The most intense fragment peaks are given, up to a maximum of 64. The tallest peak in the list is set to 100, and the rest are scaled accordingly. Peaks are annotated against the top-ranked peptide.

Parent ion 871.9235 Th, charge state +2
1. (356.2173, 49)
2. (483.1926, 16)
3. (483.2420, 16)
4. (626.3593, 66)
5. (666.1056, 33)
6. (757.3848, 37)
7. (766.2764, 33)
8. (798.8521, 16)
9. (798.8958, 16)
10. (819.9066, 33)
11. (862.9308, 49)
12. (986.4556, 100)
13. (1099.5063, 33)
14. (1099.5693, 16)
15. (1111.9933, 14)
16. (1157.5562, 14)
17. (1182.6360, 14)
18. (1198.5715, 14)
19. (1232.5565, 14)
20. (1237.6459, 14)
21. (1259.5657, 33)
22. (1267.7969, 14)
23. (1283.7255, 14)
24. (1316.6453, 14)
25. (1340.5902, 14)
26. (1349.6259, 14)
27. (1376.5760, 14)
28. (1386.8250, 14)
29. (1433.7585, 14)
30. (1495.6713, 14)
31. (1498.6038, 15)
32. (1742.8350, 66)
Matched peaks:
y6: 626.3593
y11: 1259.5657
b3 +IIE: 356.2173
b6 +QC[Carbamidomethyl]I: 757.3848
b8 +ND: 986.4556
precursor-H2O^2: 862.9308
precursor: 1742.8350
Match: IIEQC[Carbamidomethyl]INDMPEGPVK
Confidence: highly likely
Next best: none close
Elemental formula: C74H123N19O25S2 | Theoretical neutral mass: 1741.8379 Da | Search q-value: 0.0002

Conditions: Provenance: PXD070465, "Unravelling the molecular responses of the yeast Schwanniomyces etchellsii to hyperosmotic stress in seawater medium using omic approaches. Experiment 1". Cells lysed, protein cleaned on 1D SDS-PAGE gel, trypsin digestion; nanoLC C18, 45 min gradient, TripleTOF 6600plus in SWATH mode, spectral library from gel slices. The sample: organism: Schwanniomyces etchellsii; strain: CECT 11406; material: yeast cells. Protein cleavage by trypsin. Measurements were performed with TripleTOF 6600+ as the instrument.